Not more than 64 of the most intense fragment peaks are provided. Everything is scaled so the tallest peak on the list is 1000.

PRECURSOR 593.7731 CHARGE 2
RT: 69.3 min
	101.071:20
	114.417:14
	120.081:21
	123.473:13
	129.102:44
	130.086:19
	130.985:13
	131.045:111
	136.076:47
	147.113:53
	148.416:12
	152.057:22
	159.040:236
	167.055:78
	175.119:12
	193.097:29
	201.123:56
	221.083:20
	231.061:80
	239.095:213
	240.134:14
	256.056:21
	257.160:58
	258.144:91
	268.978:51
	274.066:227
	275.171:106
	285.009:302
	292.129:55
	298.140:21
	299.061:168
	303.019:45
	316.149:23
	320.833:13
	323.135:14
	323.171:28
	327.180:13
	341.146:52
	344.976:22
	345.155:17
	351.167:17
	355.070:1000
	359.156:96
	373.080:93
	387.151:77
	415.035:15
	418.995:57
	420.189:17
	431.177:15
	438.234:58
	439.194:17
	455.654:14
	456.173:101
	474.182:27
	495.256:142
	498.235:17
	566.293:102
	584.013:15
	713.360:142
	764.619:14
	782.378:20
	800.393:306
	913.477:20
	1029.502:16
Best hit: [Carbamyl]-DDLSFAGYQK
Confidence: near certain, 99%
Alternatives: none found
Elemental formula: C52H75N13O19
Theoretical neutral mass: 1185.5302 Da
Mass error: +1.2 ppm
Share of listed intensity explained: 48%
Source protein: Twinfilin-2 (TWF2, Q6IBS0)
Organism: Homo sapiens
Neutral mass: 1185.532 Da
Residues the ladder does not order: none
Peak annotations: 147.113 is y1, 275.171 is y2, 438.234 is y3, 495.256 is y4, 566.293 is y5, 713.360 is y6, 800.393 is y7, 913.477 is y8, 159.040 is b1, 274.066 is b2, 387.151 is b3, 474.182 is b4, 129.102 is y1-H2O, 130.086 is y1-NH3, 257.160 is y2-H2O, 258.144 is y2-NH3, 782.378 is y7-H2O, 256.056 is b2-H2O, 456.173 is b4-H2O, 131.045 is a1, 359.156 is a3, 201.123 is int. LS, 292.129 is int. YQ, 298.140 is int. DLS-H2O, 316.149 is int. DLS, 420.189 is int. AGYQ, 439.194 is int. FAGY, 101.071 is imm(Q), 120.081 is imm(F), 136.076 is imm(Y)

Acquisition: The specimen is from Homo sapiens. The sample: method: Q Exactive. The peptides come from proteins digested with trypsin. The method of fragmentation was HCD.